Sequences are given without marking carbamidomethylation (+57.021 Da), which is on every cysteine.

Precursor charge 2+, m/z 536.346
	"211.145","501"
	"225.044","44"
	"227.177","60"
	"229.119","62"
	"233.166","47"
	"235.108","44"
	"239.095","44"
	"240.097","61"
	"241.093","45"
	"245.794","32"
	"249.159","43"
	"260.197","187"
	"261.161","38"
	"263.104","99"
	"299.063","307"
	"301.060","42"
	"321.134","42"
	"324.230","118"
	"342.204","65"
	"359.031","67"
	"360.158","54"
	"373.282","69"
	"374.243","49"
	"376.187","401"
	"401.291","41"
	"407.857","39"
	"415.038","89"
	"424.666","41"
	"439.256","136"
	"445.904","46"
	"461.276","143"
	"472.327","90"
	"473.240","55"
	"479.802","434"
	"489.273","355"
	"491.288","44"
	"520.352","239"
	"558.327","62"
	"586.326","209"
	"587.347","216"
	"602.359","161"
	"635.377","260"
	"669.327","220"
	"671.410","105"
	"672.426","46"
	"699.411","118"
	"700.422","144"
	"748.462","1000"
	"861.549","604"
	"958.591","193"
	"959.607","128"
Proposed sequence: LPIIDFLIK (99%)
Elemental formula: C54H90N10O12; Monoisotopic mass: 1070.6740 Da; Explained intensity: 70%; Protein: Collagen alpha-1(XI) chain-like isoform X1 (LOC113517670, A0ABM3MSZ2); Species: Galleria mellonella; Order not fixed by the main ion series: I8-K9
Assigned peaks:
	"211.145","501" <b2>
	"225.044","44" <n/a>
	"227.177","60" <internal II>
	"229.119","62" <internal ID>
	"233.166","47" <internal FL-28>
	"235.108","44" <internal DF-28>
	"239.095","44" <n/a>
	"240.097","61" <n/a>
	"241.093","45" <n/a>
	"245.794","32" <n/a>
	"249.159","43" <n/a>
	"260.197","187" <y2>
	"261.161","38" <internal FL>
	"263.104","99" <internal DF>
	"299.063","307" <n/a>
	"301.060","42" <n/a>
	"321.134","42" <n/a>
	"324.230","118" <b3>
	"342.204","65" <internal IID>
	"359.031","67" <n/a>
	"360.158","54" <n/a>
	"373.282","69" <y3>
	"374.243","49" <internal FLI>
	"376.187","401" <internal IDF>
	"401.291","41" <n/a>
	"407.857","39" <n/a>
	"415.038","89" <n/a>
	"424.666","41" <n/a>
	"439.256","136" <internal PIID>
	"445.904","46" <n/a>
	"461.276","143" <n/a>
	"472.327","90" <n/a>
	"473.240","55" <n/a>
	"479.802","434" <y8^2+>
	"489.273","355" <internal IIDF>
	"491.288","44" <n/a>
	"520.352","239" <y4>
	"558.327","62" <n/a>
	"586.326","209" <internal PIIDF>
	"587.347","216" <n/a>
	"602.359","161" <n/a>
	"635.377","260" <y5>
	"669.327","220" <n/a>
	"671.410","105" <a6>
	"672.426","46" <n/a>
	"699.411","118" <b6>
	"700.422","144" <n/a>
	"748.462","1000" <y6>
	"861.549","604" <y7>
	"958.591","193" <y8>
	"959.607","128" <n/a>

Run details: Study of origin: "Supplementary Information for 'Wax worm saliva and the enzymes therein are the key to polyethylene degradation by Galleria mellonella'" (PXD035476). Species sampled: Galleria mellonella. Sample conditions: material: saliva; time: larva; medium: beeswax. Digestion of the proteins employed trypsin. Which instrument? Q Exactive HF.